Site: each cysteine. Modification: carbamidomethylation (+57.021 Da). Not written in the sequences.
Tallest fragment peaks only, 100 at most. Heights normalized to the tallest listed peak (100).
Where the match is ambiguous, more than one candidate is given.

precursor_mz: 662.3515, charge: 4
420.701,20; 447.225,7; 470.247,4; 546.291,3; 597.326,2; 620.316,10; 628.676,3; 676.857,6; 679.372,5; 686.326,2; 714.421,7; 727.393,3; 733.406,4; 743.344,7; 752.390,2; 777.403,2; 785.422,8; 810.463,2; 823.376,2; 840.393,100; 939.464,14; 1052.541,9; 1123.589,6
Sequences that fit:
1) QKLTGSVLSSFLDFALVPGSEAHSR | 0.90
PTMs: none | Chemical formula: C118H188N32O37 | Calculated monoisotopic mass: 2645.3813 Da | Intensity explained: 80% | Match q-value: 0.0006 | Observed mass: 2645.377 Da | Residues the ladder does not order: Q1-V7, L8-F14, S20-E21, A22-R25
What each peak is: 420.70 = y8++, 447.23 = int. LDFA, 470.25 = y4+, 597.33 = b6-H2O+, 686.33 = y6+, 714.42 = b7+, 743.34 = y7+, 810.46 = b8-NH3+, 823.38 = y8-NH3+, 840.39 = y8+, 939.46 = y9+, 1052.54 = y10+, 1123.59 = y11+

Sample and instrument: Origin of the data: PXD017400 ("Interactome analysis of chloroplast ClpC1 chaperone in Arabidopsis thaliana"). The sample was prepared from Arabidopsis thaliana. Digested with trypsin. Data acquired on Q Exactive.